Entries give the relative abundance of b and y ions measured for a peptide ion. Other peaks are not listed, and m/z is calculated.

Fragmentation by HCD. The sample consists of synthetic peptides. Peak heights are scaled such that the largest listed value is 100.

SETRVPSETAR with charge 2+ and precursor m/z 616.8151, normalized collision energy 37
175.119	57	y1
217.082	32	b2
318.130	7	b3
347.204	19	y3
474.231	25	b4
508.778	100	y9²⁺
573.299	8	b5
660.331	90	y6
759.400	29	y7
886.427	18	b8
987.474	8	b9
1058.511	8	b10

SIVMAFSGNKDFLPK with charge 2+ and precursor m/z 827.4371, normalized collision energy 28
147.113	5	y1
201.123	33	b2
244.166	100	y2
300.192	41	b3
357.250	9	y3
431.232	11	b4
459.756	1	y8²⁺
502.269	11	b5
503.272	3	y9²⁺
504.318	16	y4
575.782	2	b11²⁺
576.806	6	y10²⁺
612.325	13	y11²⁺
619.345	4	y5
649.316	5	b12²⁺
649.338	5	b6
677.845	28	y12²⁺
727.379	40	y13²⁺
736.370	3	b7
747.440	2	y6
783.921	2	y14²⁺
793.391	1	b8
861.483	3	y7
907.434	1	b9
918.504	16	y8
1005.536	32	y9
1035.529	1	b10
1150.556	17	b11
1152.605	35	y10
1223.642	28	y11
1297.625	11	b12
1354.682	20	y12
1410.709	38	b13
1453.751	7	y13

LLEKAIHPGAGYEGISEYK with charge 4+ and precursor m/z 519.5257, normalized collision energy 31
147.113	12	y1
227.175	19	b2
263.629	6	y4²⁺
310.176	48	y2
320.171	2	y5²⁺
348.682	1	y6²⁺
356.218	4	b3
403.250	2	b7²⁺
439.219	9	y3
480.287	3	b9²⁺
515.806	8	b10²⁺
526.251	100	y4
544.317	50	b11²⁺
555.350	4	b5
625.848	30	b12²⁺
639.335	10	y5
668.434	6	b6
690.370	8	b13²⁺
696.356	37	y6
718.880	32	b14²⁺
805.493	25	b7
825.399	3	y7
1087.626	1	b11

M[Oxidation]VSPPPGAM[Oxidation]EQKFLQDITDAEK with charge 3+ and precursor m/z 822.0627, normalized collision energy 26
147.113	2	y1
247.111	47	b2
334.143	36	b3
347.193	4	y3
431.196	1	b4
563.267	2	y5
676.351	2	y6
791.378	2	y7
856.414	1	y14²⁺
919.437	2	y8
920.443	2	y16²⁺
968.970	12	y17²⁺
1017.496	35	y18²⁺
1032.521	3	y9
1066.022	100	y19²⁺
1109.538	54	y20²⁺
1159.073	1	y21²⁺
1179.589	3	y10